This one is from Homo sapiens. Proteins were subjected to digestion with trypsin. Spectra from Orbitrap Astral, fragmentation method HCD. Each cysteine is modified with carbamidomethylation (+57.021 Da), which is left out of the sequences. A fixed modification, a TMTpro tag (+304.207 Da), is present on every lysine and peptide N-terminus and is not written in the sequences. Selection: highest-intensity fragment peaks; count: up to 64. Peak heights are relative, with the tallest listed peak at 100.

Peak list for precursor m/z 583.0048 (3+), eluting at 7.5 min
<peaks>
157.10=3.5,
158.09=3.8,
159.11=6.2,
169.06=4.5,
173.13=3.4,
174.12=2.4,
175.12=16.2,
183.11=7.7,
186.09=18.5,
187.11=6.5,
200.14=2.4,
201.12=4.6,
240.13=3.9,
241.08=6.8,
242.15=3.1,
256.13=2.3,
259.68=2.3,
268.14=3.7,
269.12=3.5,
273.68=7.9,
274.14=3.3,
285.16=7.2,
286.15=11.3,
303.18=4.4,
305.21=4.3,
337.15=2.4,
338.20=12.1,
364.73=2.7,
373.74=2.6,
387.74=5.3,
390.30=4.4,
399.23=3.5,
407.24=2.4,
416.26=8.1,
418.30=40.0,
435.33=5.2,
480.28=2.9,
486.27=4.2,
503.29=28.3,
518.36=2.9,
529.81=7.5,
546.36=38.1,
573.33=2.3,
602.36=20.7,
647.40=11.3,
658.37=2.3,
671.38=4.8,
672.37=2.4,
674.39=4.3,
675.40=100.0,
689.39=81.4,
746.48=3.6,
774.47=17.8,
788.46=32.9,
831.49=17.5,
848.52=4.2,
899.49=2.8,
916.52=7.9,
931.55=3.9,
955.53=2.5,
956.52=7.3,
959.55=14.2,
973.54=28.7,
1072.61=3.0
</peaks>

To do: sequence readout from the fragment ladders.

The precursor's neutral mass is 1745.993 Da, given m/z 583.0048 and charge 3+.

y series, read from the C-terminus, beginning at water plus a proton (19.018):
y1 175.12: +156.10 = R
y2 303.18: +128.06 = Q
y3 416.26: +113.08 = L/I
y4 503.29: +87.03 = S
y5 602.36: +99.07 = V
y6 689.39: +87.03 = S
y7 788.46: +99.07 = V
y8 916.52: +128.06 = Q
y9 973.54: +57.02 = G
y10 1072.61: +99.07 = V
Last y ion to MH+: 674.39 = residues not identified by this step

b-ion series, N-terminus onward, starting at 1.007 (a proton):
b1 418.30: +417.29 = L/I with the terminal +304.21
b2 546.36: +128.06 = Q
b3 675.40: +129.04 = E
b4 774.47: +99.07 = V
b5 831.49: +57.02 = G
b6 959.55: +128.06 = Q

The matching sequence is LQEVGQVSVSLQR, which has a calculated mass of 1745.996 Da. The masses do not tell L from I, so that choice is not read from the ladders.

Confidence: almost certain, 99%
Explained peaks: y1 = 175.12, y2 = 303.18, y3 = 416.26, y4 = 503.29, y5 = 602.36, y6 = 689.39, y7 = 788.46, y8 = 916.52, y9 = 973.54, y10 = 1072.61, b1 = 418.30, b2 = 546.36, b3 = 675.40, b4 = 774.47, b5 = 831.49, b6 = 959.55, y1-NH3 = 158.09, y2-NH3 = 286.15, y3-NH3 = 399.23, y4-NH3 = 486.27, y6-H2O = 671.38, y6-NH3 = 672.37, y8-NH3 = 899.49, y9-H2O = 955.53, y9-NH3 = 956.52, b3-NH3 = 658.37, a1 = 390.30, a2 = 518.36, a3 = 647.40, a4 = 746.48, a6 = 931.55, VG internal = 157.10, VS-CO internal = 159.11, SL-CO internal = 173.13, SL-H2O internal = 183.11, GQ internal = 186.09, VS internal = 187.11, SL internal = 201.12, LQ internal = 242.15, SVS-H2O internal = 256.13, SVS internal = 274.14, VGQ internal = 285.16, intact tag = 305.21